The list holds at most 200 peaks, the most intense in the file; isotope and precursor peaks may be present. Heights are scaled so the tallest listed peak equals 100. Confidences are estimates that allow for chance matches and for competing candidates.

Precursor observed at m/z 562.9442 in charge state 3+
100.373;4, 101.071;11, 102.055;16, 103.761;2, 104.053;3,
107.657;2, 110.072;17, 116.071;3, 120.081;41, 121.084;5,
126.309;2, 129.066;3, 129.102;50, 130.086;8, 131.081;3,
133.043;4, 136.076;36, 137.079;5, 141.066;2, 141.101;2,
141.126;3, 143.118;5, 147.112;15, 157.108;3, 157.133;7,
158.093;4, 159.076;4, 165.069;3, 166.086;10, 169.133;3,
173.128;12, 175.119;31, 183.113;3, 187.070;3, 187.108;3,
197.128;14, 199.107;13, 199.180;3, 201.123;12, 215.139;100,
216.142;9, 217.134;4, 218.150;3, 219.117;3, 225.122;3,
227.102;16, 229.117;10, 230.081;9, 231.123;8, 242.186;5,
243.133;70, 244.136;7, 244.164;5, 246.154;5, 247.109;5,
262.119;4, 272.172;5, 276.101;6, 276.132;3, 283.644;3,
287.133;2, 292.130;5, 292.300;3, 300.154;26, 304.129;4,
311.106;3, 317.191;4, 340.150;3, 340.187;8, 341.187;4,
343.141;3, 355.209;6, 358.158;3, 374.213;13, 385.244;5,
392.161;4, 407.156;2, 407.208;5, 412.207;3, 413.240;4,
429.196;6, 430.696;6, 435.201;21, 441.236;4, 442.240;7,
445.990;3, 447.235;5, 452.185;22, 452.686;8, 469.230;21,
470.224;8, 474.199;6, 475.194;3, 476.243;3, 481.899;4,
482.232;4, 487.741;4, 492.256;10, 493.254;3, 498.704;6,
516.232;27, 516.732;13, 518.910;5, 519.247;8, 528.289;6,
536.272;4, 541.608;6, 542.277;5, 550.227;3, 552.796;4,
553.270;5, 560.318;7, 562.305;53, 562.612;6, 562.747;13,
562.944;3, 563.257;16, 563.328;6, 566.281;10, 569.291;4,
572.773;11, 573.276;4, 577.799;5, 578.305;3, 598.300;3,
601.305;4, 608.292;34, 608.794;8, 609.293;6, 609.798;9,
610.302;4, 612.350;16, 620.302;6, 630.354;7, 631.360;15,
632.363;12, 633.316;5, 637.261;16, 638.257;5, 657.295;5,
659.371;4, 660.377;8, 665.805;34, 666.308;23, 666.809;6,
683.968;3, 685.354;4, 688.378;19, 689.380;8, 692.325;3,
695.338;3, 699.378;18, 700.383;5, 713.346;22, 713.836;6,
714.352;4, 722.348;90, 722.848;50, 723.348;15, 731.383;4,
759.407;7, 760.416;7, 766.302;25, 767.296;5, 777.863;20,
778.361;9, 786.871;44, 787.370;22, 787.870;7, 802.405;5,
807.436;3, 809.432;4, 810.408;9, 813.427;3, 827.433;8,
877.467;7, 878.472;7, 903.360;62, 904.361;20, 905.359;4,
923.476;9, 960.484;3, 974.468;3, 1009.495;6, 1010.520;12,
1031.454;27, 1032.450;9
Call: PELEPFM[Oxidation]QSGISHAK [0.99]
Modified residues: oxidation on M7 | Formula: C74H115N19O24S | Calculated monoisotopic mass: 1685.8083 Da | Precursor mass error: +1.5 ppm | Explained intensity: 35% | Bond coverage: 12 of 14 | Protein: Cyclin (Mp_3g25260, A0AAF6B4M1) | Taxon: Marchantia polymorpha | Precursor neutral mass: 1685.811 Da | Order taken from the database: P1-E2, G10-I11
Peaks accounted for: y13-NH3^2 722.348 | y13-NH3^2 iso1 722.848 | y1-H2O 129.102 | y14-NH3^2 786.871 | Imm-F 120.081 | y12-NH3^2 665.805 | y12-NH3^2 iso1 666.308 | b6 713.346 | y14-NH3^2 iso1 787.370 | b4 469.230 | y7 699.378 | Imm-H 110.072 | y6 612.350 | Imm-E 102.055 | b2 227.102 | y13-NH3^2 iso2 723.348 | y1 147.112 | a2 199.107 | y2-NH3 201.123 | Imm-Q 101.071 | b5 566.281 | y8-NH3 810.408 | y11^2 609.798 | b3 340.187 | y8 827.433 | y1-NH3 130.086 | y14-NH3^2 iso2 787.870 | y4 442.240 | precursor-CH4SO^3 541.608 | y3 355.209 | y12-NH3^2 iso2 666.809 | y11-CH4SO^2 577.799 | y7 iso1 700.383 | Imm-F iso1 121.084 | y11^2 iso1 610.302 | a4 441.236 | int. PFM[Oxidation] 392.161 | y9^2 487.741 | b3 iso1 341.187 | b6 iso1 714.352 | a6 685.354 | y8-H2O 809.432 | b6-H2O 695.338 | precursor^3 562.944 | y2 218.150 | y9 974.468 | Imm-M 104.053 | y11-CH4SO^2 iso1 578.305
Probably mixed in: LELDAIKHESDMER, charge 3, m/z 562.61; its peaks: y1 175.119 | b2 243.133 | y3 435.201 | b5 542.277 | y4 550.227 | y5 637.261 | y6 766.302 | y7 903.360 | y8 1031.454

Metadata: The sample is from Marchantia polymorpha. Sample conditions: run type: fraction series; material: thallus with rhizoids; pooled conditions: Tak-1, Tak-2, Mpfer-1, Mpmri-1; extract: strong cation exchange fractionation; fraction: SCX fraction 8. Cleavage enzyme: trypsin. Fragmentation: HCD; instrument: Q Exactive Plus.